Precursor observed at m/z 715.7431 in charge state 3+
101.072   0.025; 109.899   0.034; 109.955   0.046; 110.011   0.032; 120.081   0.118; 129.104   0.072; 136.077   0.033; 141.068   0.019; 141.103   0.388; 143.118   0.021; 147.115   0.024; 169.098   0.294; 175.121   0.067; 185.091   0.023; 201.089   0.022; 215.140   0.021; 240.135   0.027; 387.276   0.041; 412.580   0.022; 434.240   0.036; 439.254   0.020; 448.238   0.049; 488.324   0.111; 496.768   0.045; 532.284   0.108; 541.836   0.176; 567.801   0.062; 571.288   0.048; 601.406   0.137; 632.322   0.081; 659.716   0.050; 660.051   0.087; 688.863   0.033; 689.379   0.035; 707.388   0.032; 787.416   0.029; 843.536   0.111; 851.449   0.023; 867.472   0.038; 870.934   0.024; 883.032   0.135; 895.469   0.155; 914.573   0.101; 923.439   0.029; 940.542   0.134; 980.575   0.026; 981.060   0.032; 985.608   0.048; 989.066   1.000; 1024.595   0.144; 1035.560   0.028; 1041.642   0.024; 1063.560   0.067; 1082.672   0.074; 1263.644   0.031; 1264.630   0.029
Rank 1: PAPDTTRPGGLPAAELLTLVR (very high, 99%)
Share of listed intensity explained: 72%
Interpreted peaks: {"a2": 141.103, "b2": 169.098, "y1": 175.121, "internal AE": 201.089, "internal LT": 215.140, "internal PAA": 240.135, "y3": 387.276, "y4": 488.324, "b11 2+": 532.284, "y10 2+": 541.836, "internal PDTTR": 571.288, "y5": 601.406, "y19 3+": 659.716, "y19 3+ isotope": 660.051, "y7": 843.536, "y17 2+": 883.032, "y8": 914.573, "y18 2+": 940.542, "y9": 985.608, "y19 2+": 989.066, "y20 2+": 1024.595, "a11": 1035.560, "b11": 1063.560, "y10": 1082.672}

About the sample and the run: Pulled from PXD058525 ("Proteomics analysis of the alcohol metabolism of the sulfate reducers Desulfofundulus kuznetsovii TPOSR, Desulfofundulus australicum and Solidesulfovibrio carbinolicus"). The sample: material: cells; genotype: wild type; treatment: electron donor: methanol; dose: 20 mM; medium: sulfate basal medium with cobalt and vitamin B12; time: mid-exponential phase. The peptides result from digestion with trypsin. Mass spectrometer Orbitrap Exploris 480, fragmentation HCD.